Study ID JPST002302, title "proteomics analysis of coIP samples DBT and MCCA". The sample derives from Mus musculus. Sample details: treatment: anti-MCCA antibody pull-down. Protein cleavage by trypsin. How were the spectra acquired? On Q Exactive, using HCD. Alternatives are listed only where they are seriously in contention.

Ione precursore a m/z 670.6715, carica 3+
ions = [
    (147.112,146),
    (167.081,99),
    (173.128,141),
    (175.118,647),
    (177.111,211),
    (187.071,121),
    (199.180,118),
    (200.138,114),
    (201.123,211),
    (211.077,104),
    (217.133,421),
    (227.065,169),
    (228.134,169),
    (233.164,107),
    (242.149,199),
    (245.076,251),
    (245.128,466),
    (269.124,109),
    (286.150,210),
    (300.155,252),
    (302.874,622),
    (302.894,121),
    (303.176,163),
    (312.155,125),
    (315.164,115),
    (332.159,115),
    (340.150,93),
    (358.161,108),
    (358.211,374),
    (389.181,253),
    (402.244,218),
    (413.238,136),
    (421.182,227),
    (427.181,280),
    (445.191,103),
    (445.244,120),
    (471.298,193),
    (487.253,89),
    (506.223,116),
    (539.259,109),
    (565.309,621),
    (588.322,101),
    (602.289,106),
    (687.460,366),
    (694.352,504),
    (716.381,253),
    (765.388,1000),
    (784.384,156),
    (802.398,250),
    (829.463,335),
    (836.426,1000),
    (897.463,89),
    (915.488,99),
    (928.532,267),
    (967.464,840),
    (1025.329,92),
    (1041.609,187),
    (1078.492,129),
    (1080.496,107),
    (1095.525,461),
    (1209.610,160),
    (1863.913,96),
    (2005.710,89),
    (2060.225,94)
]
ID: EDLSPFIIQMAAEYVQR
Confidence in the match: high, 99%
Molecular formula: C90H140N22O28S; Calculated mass: 2008.9928 Da; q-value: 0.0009; From protein: Nidogen-1 (Nid1, P10493); Protein positions: 124-140; Residues whose order the peaks leave open: E1-D2, P5-I7
Assignments: 173.128 is int LS-CO, 175.118 is y1, 200.138 is int VQ-CO, 201.123 is int LS, 217.133 is int PF-CO, 227.065 is b2-H2O, 228.134 is int VQ, 242.149 is int IQ, 245.076 is b2, 245.128 is int PF, 286.150 is y2-NH3, 303.176 is y2, 332.159 is int SPF, 340.150 is b3-H2O, 358.161 is b3, 358.211 is int PFI, 402.244 is y3, 427.181 is b4-H2O, 445.191 is b4, 445.244 is int LSPF, 471.298 is int PFII, 539.259 is y9-H2O++, 565.309 is y4, 694.352 is y5, 765.388 is y6, 784.384 is b7-H2O, 802.398 is b7, 836.426 is y7, 897.463 is b8-H2O, 915.488 is b8, 967.464 is y8, 1078.492 is y9-NH3, 1095.525 is y9, 1863.913 is y16-NH3